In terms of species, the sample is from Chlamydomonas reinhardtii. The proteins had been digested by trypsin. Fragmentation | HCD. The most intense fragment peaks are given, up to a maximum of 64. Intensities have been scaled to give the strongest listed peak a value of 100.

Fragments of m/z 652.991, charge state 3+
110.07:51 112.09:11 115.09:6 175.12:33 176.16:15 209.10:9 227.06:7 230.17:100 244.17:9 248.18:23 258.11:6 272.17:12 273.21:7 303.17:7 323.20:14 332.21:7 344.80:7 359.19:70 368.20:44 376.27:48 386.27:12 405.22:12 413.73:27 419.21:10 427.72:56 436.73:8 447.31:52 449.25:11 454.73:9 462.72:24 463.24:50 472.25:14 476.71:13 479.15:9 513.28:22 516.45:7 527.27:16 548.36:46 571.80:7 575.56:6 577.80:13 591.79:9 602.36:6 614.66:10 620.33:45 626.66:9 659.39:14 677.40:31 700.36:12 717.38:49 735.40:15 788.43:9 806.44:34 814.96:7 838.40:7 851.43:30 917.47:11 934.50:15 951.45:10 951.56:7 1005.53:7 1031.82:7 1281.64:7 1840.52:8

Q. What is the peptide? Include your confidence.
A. [+229.1629]-RFS[+79.9663]DHAQEETAK[+229.1629], almost certain, 99%

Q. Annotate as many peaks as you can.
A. imm. H at 110.07, imm. R-NH3 at 112.09, int. HA at 209.10, cleaved tag at 230.17, int. QE at 258.11, b4-H3PO4++ at 359.19, y1+ at 376.27, b1+ at 386.27, b5-H3PO4++ at 427.72, y2+ at 447.31, b6-H3PO4++ at 463.24, b5++ at 476.71, b7-H3PO4++ at 527.27, y3+ at 548.36, y8++ at 571.80, b8-H3PO4++ at 591.79, b3-H3PO4+ at 602.36, precursor-H3PO4+++ at 620.33, y4-H2O+ at 659.39, y4+ at 677.40, b4-H3PO4+ at 717.38, y5-H2O+ at 788.43, y5+ at 806.44, y6-NH3+ at 917.47, y6+ at 934.50, y7+ at 1005.53